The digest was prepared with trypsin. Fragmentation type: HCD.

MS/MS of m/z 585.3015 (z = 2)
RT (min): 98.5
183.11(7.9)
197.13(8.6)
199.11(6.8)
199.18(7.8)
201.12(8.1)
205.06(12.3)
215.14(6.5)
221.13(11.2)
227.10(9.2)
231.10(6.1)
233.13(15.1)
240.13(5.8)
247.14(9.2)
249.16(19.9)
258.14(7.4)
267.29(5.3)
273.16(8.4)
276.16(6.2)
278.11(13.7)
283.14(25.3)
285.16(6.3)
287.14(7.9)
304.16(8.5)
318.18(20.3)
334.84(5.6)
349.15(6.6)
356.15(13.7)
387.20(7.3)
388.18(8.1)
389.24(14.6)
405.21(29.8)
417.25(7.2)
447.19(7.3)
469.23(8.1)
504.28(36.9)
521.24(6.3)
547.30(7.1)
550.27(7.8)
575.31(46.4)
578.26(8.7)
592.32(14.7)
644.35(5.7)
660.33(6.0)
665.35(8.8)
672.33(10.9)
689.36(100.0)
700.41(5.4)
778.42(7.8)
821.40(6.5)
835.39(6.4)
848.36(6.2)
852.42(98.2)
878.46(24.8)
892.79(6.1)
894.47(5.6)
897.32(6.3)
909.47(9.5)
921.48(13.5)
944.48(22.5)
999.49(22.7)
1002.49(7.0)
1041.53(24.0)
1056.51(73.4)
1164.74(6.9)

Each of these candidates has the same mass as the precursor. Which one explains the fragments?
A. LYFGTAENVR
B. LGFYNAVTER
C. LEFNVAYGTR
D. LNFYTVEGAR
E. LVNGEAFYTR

B

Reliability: 99%
Marked peaks:
mz,ion
689.36,y6
852.42,y7
1056.51,y9
575.31,y5
504.28,y4
405.21,y3
999.49,y8
318.18,b3
278.11,internal-YN
672.33,y6-NH3
578.26,b5-NH3
304.16,y2
388.18,y3-NH3
201.12,internal-VT
287.14,y2-NH3
183.11,internal-VT-H2O
387.20,y3-H2O
349.15,internal-YNA
835.39,y7-NH3
285.16,internal-NAV
231.10,internal-TE
Further peaks fit a co-eluting peptide: KYNVFELEK/2 at m/z 585.31, with y2 276.16, y3 389.24, y5 665.35, y7 878.46, b7 894.47, y8 1041.53